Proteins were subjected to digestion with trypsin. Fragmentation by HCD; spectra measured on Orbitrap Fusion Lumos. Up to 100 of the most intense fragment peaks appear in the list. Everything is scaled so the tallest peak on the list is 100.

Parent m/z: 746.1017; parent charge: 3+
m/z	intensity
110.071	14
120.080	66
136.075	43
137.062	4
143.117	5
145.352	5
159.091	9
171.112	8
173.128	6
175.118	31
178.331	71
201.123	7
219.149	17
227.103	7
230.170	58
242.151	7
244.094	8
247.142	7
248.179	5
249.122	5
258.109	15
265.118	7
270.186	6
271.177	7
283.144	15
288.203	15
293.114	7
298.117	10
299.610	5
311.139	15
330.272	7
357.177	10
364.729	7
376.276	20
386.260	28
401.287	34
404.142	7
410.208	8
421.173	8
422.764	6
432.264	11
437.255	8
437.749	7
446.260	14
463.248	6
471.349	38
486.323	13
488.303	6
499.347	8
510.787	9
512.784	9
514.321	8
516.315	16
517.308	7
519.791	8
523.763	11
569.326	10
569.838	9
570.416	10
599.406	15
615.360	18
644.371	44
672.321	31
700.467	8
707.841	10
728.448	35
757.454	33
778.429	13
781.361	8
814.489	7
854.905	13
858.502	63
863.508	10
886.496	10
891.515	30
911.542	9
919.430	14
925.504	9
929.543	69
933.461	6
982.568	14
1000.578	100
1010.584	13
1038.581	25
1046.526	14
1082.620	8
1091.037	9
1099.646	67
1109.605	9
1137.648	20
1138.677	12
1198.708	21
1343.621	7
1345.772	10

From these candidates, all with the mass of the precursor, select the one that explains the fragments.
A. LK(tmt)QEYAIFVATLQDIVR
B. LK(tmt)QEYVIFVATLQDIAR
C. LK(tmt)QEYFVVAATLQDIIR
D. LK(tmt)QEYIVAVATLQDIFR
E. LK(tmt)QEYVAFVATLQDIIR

Answer: C

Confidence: 98%
Fragment ions: 175.12 y1 | 288.20 y2 | 401.29 y3 | 516.32 y4 | 644.37 y5 | 757.45 y6 | 858.50 y7 | 929.54 y8 | 1000.58 y9 | 1099.65 y10 | 1198.71 y11 | 1345.77 y12 | 471.35 b2 | 599.41 b3 | 728.45 b4 | 364.73 b4^2 | 891.52 b5 | 446.26 b5^2 | 1038.58 b6 | 519.79 b6^2 | 1137.65 b7 | 569.33 b7^2 | 271.18 y2-NH3 | 982.57 y9-H2O | 1082.62 y10-NH3 | 437.26 b5-H2O^2 | 437.75 b5-NH3^2 | 510.79 b6-H2O^2 | 1010.58 a6 | 143.12 internal VA-CO | 171.11 internal VA | 219.15 internal FV-CO | 242.15 internal LQ | 244.09 internal QD | 247.14 internal FV | 258.11 internal QE | 265.12 internal EY-CO | 283.14 internal YF-CO | 293.11 internal EY | 311.14 internal YF | 357.18 internal LQD | 410.21 internal YFV | 421.17 internal QEY | 486.32 internal K(tmt)Q | 778.43 internal K(tmt)QEY | 120.08 imm. F | 136.08 imm. Y | 230.17 whole tag